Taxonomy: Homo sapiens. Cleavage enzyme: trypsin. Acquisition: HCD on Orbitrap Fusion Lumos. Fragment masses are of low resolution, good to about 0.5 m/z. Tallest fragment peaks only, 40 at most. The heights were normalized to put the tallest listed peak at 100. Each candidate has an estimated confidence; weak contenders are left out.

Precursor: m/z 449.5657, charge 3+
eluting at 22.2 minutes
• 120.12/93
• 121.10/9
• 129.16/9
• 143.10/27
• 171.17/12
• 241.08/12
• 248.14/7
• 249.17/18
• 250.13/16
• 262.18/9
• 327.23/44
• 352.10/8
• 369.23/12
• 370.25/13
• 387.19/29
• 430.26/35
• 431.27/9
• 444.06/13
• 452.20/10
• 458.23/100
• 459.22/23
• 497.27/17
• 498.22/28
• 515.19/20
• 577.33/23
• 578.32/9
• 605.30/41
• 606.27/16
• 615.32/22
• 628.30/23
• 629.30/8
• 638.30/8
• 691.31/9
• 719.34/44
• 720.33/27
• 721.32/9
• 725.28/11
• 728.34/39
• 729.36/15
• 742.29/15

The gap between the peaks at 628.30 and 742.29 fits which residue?
The interval measures 113.99 and matches asparagine (N), residue mass 114.04.

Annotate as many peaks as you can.
250.13  y2+ +CK
387.19  y3+ +H
515.19  y4+ +Q
628.30  y5+ +I
742.29  y6+ +N
248.14  y6+++
327.23  b3+ +RLG
458.23  b4+ +M
605.30  b5+ +F
719.34  b6+ +N
498.22  y4-NH3+
725.28  y6-NH3+
352.10  b6-NH3++
430.26  a4+
129.16  a1+ or y1-H2O+
120.12  imm F
459.22  b4+ M+1
606.27  b5+ M+1
629.30  y5+ M+1
720.33  b6+ M+1

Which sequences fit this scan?
RLGMFNIQHCK
Estimated confidence: 0.99
Also possible: none found

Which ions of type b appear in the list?
b3, b4, b5 and b6.

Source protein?
Alpha-1-antitrypsin (SERPINA1, P01009), residues 247 to 257.